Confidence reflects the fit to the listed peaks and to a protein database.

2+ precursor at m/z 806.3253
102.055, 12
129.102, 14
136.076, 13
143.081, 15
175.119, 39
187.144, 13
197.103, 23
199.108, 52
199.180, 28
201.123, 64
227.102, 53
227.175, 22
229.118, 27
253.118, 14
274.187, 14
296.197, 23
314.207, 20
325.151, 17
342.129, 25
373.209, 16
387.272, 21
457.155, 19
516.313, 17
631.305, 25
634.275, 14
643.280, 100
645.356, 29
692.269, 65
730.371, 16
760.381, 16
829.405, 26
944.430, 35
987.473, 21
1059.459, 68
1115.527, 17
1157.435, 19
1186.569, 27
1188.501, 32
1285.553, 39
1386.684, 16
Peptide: VEPEDDS[Phospho]DEELVR (prob. 99%)
Modifications: phosphorylation on S7; Theoretical neutral mass: 1610.6349 Da; Error: +0.7 ppm; Cleavages seen: 8 of 12; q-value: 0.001; Protein: LD23562p (EG:8D8.4, Q8MR29); Species: Drosophila melanogaster; Precursor neutral mass: 1610.636 Da; Order not shown by the fragments: V1-E2, P3-E4, D5-S7
Fragment annotation:
imm E	102.055
y1	175.119
internal EP-CO	199.108
a2	201.123
internal EP	227.102
b2	229.118
y2	274.187
internal PED	342.129
y3	387.272
internal PEDD	457.155
y4	516.313
y11-H3PO4(2+)	643.280
y5	645.356
y11(2+)	692.269
y6	760.381
y7-H3PO4	829.405
y8-H3PO4	944.430
y9-H3PO4	1059.459
y9	1157.435
y10-H3PO4	1188.501
y11-H3PO4	1285.553

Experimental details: The sample comes from Drosophila melanogaster. Proteins were subjected to digestion with trypsin. Mass spectrometer: Q Exactive. Fragmentation method: HCD.